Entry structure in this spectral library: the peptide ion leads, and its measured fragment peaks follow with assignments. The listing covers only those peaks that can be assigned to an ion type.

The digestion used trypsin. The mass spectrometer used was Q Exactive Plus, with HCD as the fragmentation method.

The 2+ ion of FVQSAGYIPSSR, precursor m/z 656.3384
101.071 40 Imm-Q
120.080 82 Imm-F
136.075 38 Imm-Y
159.075 12 int. SA
175.118 31 y1
185.091 12 int. PS
198.086 12 int. QS-18
216.096 16 int. QS
219.148 75 a2
228.132 12 int. VQ
247.143 24 b2
375.200 13 b3
429.206 18 y4-17
446.233 93 y4
524.263 34 y10-18^2
559.318 27 y5
722.381 20 y6
779.399 100 y7
850.437 43 y8
937.466 78 y9
1047.516 8 y10-18
1048.501 17 y10-17
1065.526 41 y10
Match probability: 99%

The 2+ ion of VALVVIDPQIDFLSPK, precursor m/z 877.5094
129.102 17 y1-18
130.086 5 y1-17
143.118 9 a2
147.113 11 y1
157.133 5 int. AL-28
171.113 40 b2
171.149 8 int. VV-28
185.128 10 int. AL
185.165 20 int. LV-28
199.144 12 int. VV
201.123 9 int. LS
213.160 20 int. LV
226.118 12 int. PQ
229.118 6 int. ID
244.165 16 y2
284.197 95 b3
312.227 10 int. LVV
328.188 5 int. VID
331.197 13 y3
339.203 7 int. PQI
355.270 31 a4
383.265 67 b4
454.229 17 int. IDPQ
482.333 17 b5
522.788 7 y9^2
591.352 14 y5
601.299 6 int. PQIDF
706.378 12 y6
714.383 7 int. PQIDFL
1026.562 6 y9-18
1044.571 100 y9
1159.600 43 y10
1272.684 46 y11
1371.754 36 y12
1470.821 6 y13
Match probability: 99%

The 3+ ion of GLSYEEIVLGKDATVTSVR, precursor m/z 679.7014
143.117 100 a2
171.111 41 b2
173.127 9 int. LS-28
175.118 22 y1
185.164 16 int. IV-28
186.122 20 int. GK
201.122 17 int. LS
213.158 12 int. IV
215.137 15 int. EI-28
223.106 32 int. SY-28
240.132 13 b3-18
243.131 10 int. EI
251.101 13 int. SY
258.143 20 b3
259.090 15 int. EE
293.111 8 int. YE
380.142 14 int. SYE
422.150 8 int. YEE
462.265 15 y4
509.184 18 int. SYEE
517.282 13 y10^2
561.335 8 y5
573.823 15 y11^2
623.359 18 y12^2
662.381 20 y6
733.415 45 y7
744.423 13 y14^2
808.939 22 y15^2
848.441 79 y8
890.472 13 y16^2
933.987 29 y17^2
976.531 13 y9
1016.528 10 y10-17
1033.556 57 y10
1146.640 34 y11
1245.709 21 y12
Match probability: 99%